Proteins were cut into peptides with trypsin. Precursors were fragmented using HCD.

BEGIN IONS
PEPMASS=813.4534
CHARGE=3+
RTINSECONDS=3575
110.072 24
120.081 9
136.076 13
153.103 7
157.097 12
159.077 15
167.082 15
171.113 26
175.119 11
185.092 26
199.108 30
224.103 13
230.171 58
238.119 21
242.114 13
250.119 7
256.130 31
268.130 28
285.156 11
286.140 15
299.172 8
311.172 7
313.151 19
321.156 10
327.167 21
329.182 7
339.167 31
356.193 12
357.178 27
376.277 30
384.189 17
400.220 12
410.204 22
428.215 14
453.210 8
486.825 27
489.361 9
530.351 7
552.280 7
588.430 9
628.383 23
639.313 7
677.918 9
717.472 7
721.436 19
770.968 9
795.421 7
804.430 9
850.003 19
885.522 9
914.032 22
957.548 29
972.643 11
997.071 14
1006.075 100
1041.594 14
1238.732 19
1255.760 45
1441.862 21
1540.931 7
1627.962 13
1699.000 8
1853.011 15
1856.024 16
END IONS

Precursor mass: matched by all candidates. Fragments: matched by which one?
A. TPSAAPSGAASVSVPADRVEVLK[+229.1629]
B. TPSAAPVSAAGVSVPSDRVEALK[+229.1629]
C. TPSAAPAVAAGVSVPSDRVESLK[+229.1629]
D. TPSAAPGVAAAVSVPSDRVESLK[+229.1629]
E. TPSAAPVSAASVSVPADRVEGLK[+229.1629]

It's A: TPSAAPSGAASVSVPADRVEVLK[+229.1629]. b and y ion matches: 25 for A, 9 for B, 9 for C, 9 for D and 9 for E.

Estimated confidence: 0.99
Identified fragments:
- 157.097: PS-CO internal
- 159.077: SA internal
- 167.082: PS-H2O internal
- 171.113: a2
- 185.092: PS internal
- 199.108: b2
- 224.103: PSG-H2O internal
- 230.171: whole tag
- 238.119: PSA-H2O internal
- 242.114: PSG internal
- 256.130: PSA internal
- 268.130: b3-H2O
- 286.140: b3
- 313.151: APSG internal
- 327.167: PSAA internal
- 329.182: a4
- 339.167: b4-H2O
- 357.178: b4
- 376.277: y1
- 384.189: PSGAA internal
- 400.220: a5
- 410.204: b5-H2O
- 428.215: b5
- 486.825: y6^2
- 489.361: y2
- 588.430: y3
- 628.383: y9^2
- 677.918: y10^2
- 717.472: y4
- 721.436: y11^2
- 770.968: y12^2
- 850.003: y14^2
- 885.522: y15^2
- 914.032: y16^2
- 957.548: y17^2
- 972.643: y6
- 997.071: y18-H2O^2
- 1006.075: y18^2
- 1041.594: y19^2
- 1238.732: y9-NH3
- 1255.760: y9
- 1441.862: y11
- 1540.931: y12
- 1627.962: y13
- 1699.000: y14